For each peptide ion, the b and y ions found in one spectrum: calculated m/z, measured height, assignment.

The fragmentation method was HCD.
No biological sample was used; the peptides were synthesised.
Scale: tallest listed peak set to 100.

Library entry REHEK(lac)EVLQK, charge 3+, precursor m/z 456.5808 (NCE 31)
138.09 1 y2++
147.11 42 y1
194.63 1 y3++
212.11 18 b3++
244.17 1 y4++
275.17 10 y2
276.63 9 b4++
286.15 9 b2
308.69 1 y5++
376.69 33 b5++
388.26 14 y3
408.74 2 y6++
423.21 35 b3
441.21 100 b6++
473.27 2 y7++
487.32 10 y4
490.74 62 b7++
541.80 2 y8++
547.29 11 b8++
552.25 11 b4
606.32 1 y9++
611.31 2 b9++
616.37 13 y5
752.37 5 b5
816.48 7 y6
881.41 17 b6
945.53 3 y7
980.48 17 b7
1093.56 7 b8

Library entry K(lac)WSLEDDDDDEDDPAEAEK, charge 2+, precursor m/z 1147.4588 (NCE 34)
147.11 12 y1
276.16 5 y2
347.19 23 y3
387.20 45 b2
474.23 39 b3
476.24 16 y4
547.27 4 y5
587.32 3 b4
644.33 100 y6
716.36 3 b5
759.35 16 y7
831.39 2 b6
874.38 7 y8
1003.42 5 y9
1118.45 7 y10
1233.48 5 y11
1348.50 5 y12
1463.53 4 y13
1578.56 8 y14
1707.60 5 y15
1907.71 7 y17

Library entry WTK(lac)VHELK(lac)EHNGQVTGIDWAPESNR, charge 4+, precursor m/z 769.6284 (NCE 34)
175.12 9 y1
288.13 1 b2
289.16 1 y2
301.65 29 y5++
337.17 2 y6++
376.19 11 y3
488.25 5 b3
505.24 11 y4
535.27 2 b12+++
577.95 2 b13+++
587.32 3 b4
602.29 100 y5
637.30 1 y17+++
648.34 1 b9++
663.67 1 b16+++
673.33 19 y6
716.86 1 b10++
724.38 3 b5
773.89 4 b11++
802.40 3 b12++
825.41 1 b20+++
853.42 5 b6
859.41 11 y7
866.43 16 b13++
915.96 15 b14++
966.48 7 b15++
966.50 7 b7
974.43 10 y8
994.99 11 b16++
1051.54 5 b17++
1087.52 1 y9
1109.05 23 b18++
1144.54 1 y10
1166.62 3 b8
1237.61 1 b20++
1245.59 1 y11
1295.66 3 b9
1432.72 2 b10
1546.76 1 b11
1731.84 1 b13
1830.91 1 b14

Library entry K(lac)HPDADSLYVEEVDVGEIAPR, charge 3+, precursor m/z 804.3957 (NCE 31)
172.11 2 y3++
175.12 53 y1
272.17 78 y2
311.15 5 b5++
338.18 22 b2
343.21 56 y3
412.18 8 b7++
435.24 5 b3
456.29 23 y4
468.72 21 b8++
542.79 5 y10++
550.26 41 b9++
550.26 41 b4
585.34 30 y5
607.31 3 y11++
621.30 7 b5
642.36 100 y6
664.31 59 b11++
728.83 16 b12++
736.33 9 b6
741.43 60 y7
823.36 14 b7
835.88 6 b14++
838.43 1 y15++
856.45 81 y8
885.42 11 b15++
936.44 67 b8
955.52 24 y9
978.45 59 b17++
1034.99 3 b18++
1084.56 33 y10
1099.51 67 b9
1198.57 29 b10
1213.61 23 y11
1312.67 6 y12
1456.66 5 b12
1475.74 5 y13
1670.75 2 b14

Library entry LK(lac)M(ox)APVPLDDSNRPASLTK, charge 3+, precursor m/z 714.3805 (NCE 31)
147.11 29 y1
248.16 16 y2
260.16 1 y5++
314.21 67 b2
315.17 1 b5++
361.24 2 y3
461.24 19 b3
487.27 2 y9++
532.28 11 b4
544.79 13 y10++
602.30 14 y11++
616.37 11 y6
658.84 3 y12++
707.37 100 y13++
728.40 6 b6
756.90 12 y14++
772.47 1 y7
840.95 21 y16++
886.51 2 y8
914.47 13 y17++
973.54 3 y9
1088.57 9 y10
1203.60 15 y11
1255.62 4 b11
1316.68 2 y12
1413.73 15 y13
1609.85 7 y15

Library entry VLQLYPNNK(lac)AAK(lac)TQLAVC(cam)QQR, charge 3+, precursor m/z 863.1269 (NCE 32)
175.12 22 y1
213.16 32 b2
303.18 20 y2
341.22 100 b3
431.24 24 y3
454.30 41 b4
571.81 2 b9++
607.33 2 b10++
617.37 27 b5
714.42 1 b6
793.43 1 b13++
914.00 1 b15++
942.50 3 b8
949.52 1 b16++
999.06 1 b17++
1002.51 1 y8
1142.62 4 b9
1207.13 1 b20++
1213.66 4 b10
1284.69 6 b11
1303.68 2 y10
1484.81 2 b12

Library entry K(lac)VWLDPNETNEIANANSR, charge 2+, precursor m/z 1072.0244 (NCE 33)
175.12 12 y1
447.23 5 y4
561.27 7 y5
632.31 15 y6
745.40 12 y7
988.48 7 y9
1089.53 17 y10
1429.67 100 y13
1544.69 24 y14
1657.78 13 y15

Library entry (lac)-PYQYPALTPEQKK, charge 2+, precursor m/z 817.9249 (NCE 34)
147.11 7 y1
170.08 98 b1
275.21 5 y2
333.14 60 b2
403.27 8 y3
461.20 36 b3
506.30 6 y9++
587.83 3 y10++
624.27 14 b4
629.36 58 y5
730.41 20 y6
843.49 8 y7
914.53 11 y8
1011.58 100 y9
1174.65 21 y10
1465.77 3 y12

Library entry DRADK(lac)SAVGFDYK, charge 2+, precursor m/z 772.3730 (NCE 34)
147.11 26 y1
272.14 2 b2
310.18 59 y2
343.17 3 b3
373.18 2 b6++
408.70 2 b7++
425.20 11 y3
458.20 19 b4
458.23 1 b8++
486.74 1 b9++
572.27 4 y4
629.29 16 y5
658.32 5 b5
714.86 8 y12++
728.36 6 y6
745.35 6 b6
799.40 3 y7
816.38 25 b7
886.43 5 y8
915.45 23 b8
972.47 18 b9
1086.55 4 y9
1119.54 19 b10
1201.57 1 y10
1234.57 100 b11
1272.61 2 y11
1397.63 9 b12

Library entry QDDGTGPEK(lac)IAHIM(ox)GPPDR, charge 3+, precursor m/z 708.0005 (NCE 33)
175.12 67 y1
244.09 26 b2
359.12 7 b3
401.20 4 y7++
469.73 30 y8++
484.25 29 y4
505.25 23 y9++
541.27 51 y5
561.79 21 y10++
661.85 30 y11++
688.31 37 y6
726.37 13 y12++
774.90 80 y13++
801.39 38 y7
803.41 100 y14++
853.93 13 y15++
882.44 15 y16++
938.45 41 y8
939.95 17 y17++
997.47 9 y18++
1009.49 59 y9
1122.57 27 y10
1322.69 9 y11

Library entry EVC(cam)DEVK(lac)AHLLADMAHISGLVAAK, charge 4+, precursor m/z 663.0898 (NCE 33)
147.11 37 y1
218.15 32 y2
229.12 28 b2
289.19 31 y3
388.26 11 y4
448.27 57 y9++
456.23 2 b11+++
483.79 11 y10++
501.34 3 y5
518.25 2 b13+++
549.31 20 y11++
549.64 9 y16+++
558.36 15 y6
573.32 5 y17+++
606.82 9 y12++
640.02 43 y18+++
642.34 17 y13++
645.39 100 y7
673.05 40 y19+++
698.00 2 b18+++
698.88 27 y14++
716.06 19 y20+++
719.36 2 b12++
754.40 48 y21+++
755.43 33 y15++
758.48 69 y8
823.96 35 y16++
859.47 29 y17++
895.54 33 y9
959.53 31 y18++
966.57 11 y10
1009.07 6 y19++
1046.50 18 b18++
1073.59 6 y20++
1097.61 7 y11
1131.55 7 b20++
1212.64 9 y12
1283.68 14 y13
1396.76 11 y14
1509.85 4 y15

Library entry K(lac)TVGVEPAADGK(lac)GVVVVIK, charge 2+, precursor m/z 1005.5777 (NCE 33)
147.11 12 y1
260.20 15 y2
302.17 31 b2
359.27 17 y3
401.24 23 b3
458.26 29 b4
458.33 15 y4
463.25 1 b9++
557.33 15 b5
557.40 13 y5
649.34 2 b12++
656.47 3 y6
662.90 15 y13++
677.85 3 b13++
686.37 11 b6
713.49 16 y7
826.45 3 b16++
854.46 2 b8
913.61 4 y8
925.50 4 b9
970.63 28 y9
1040.53 1 b10
1085.66 14 y10
1097.55 2 b11
1156.69 14 y11
1227.73 7 y12
1297.66 2 b12
1324.78 100 y13
1354.68 3 b13
1453.83 32 y14
1552.89 6 y15
1609.92 18 y16
1708.98 5 y17

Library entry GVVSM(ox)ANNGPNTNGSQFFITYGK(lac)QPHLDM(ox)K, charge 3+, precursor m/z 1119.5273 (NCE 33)
147.11 4 y1
157.10 17 b2
256.17 17 b3
294.15 29 y2
343.20 12 b4
409.18 17 y3
522.26 25 y4
652.82 7 y10++
659.32 13 y5
703.34 13 y11++
756.37 100 y6
789.36 10 b8
846.38 12 b9
884.43 9 y7
1084.55 8 y8
1141.57 45 y9
1304.63 20 y10
1405.68 43 y11
1474.70 11 b27++
1518.76 19 y12
1665.83 9 y13

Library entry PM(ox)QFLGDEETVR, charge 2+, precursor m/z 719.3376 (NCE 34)
175.12 32 y1
245.10 77 b2
274.19 4 y2
373.15 32 b3
375.24 12 y3
504.28 12 y4
520.22 17 b4
633.31 33 b5
633.32 33 y5
748.35 7 y6
805.35 100 b7
805.37 100 y7
918.45 60 y8
1065.52 60 y9
1193.58 64 y10
1340.62 6 y11